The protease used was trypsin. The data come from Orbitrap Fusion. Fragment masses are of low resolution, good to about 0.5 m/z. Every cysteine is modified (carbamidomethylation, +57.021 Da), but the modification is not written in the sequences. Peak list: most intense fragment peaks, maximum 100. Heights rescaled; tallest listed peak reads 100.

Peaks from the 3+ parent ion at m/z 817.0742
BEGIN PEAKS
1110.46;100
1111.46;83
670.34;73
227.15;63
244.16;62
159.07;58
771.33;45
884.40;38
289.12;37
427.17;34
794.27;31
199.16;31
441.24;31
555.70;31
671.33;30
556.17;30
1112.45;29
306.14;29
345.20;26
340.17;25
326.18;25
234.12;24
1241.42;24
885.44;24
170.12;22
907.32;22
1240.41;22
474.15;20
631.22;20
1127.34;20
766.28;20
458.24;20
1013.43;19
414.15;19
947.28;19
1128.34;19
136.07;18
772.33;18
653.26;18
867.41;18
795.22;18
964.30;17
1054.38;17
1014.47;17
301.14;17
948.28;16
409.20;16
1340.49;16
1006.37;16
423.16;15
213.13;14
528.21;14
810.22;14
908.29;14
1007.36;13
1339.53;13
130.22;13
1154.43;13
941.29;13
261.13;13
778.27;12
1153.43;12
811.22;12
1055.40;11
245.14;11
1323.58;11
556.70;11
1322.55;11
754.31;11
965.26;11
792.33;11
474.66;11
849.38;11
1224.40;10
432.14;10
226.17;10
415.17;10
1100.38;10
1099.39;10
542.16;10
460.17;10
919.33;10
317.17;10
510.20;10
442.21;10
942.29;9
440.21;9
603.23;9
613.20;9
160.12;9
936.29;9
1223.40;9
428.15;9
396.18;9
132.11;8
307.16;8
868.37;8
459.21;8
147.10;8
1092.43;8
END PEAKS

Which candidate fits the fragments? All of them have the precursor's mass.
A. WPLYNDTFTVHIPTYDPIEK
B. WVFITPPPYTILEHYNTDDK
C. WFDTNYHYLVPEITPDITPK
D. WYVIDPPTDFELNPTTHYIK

The peptide is WFDTNYHYLVPEITPDITPK (C).

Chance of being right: 99%
Labelled peaks: 1110.46 [y10+]; 1111.46 [y10+ 13C]; 670.34 [y6+]; 244.16 [y2+]; 159.07 [immonium W]; 771.33 [y7+]; 884.40 [y8+]; 441.24 [y4-NH3+]; 555.70 [y10++]; 671.33 [y6+ 13C]; 306.14 [a2+]; 345.20 [y3+]; 885.44 [y8+ 13C]; 1240.41 [b9+]; 1127.34 [b8+]; 458.24 [y4+]; 1013.43 [y9+]; 947.28 [b7-NH3+]; 136.07 [immonium Y]; 772.33 [y7+ 13C]; 867.41 [y8-NH3+]; 964.30 [b7+]; 810.22 [b6-NH3+]; 1339.53 [b10+]; 754.31 [y7-NH3+]; 965.26 [b7+ 13C]; 1099.39 [a8+]; 442.21 [y4-NH3+ 13C]; 440.21 [y4-H2O+]; 868.37 [y8-NH3+ 13C]; 459.21 [y4+ 13C]; 147.10 [y1+]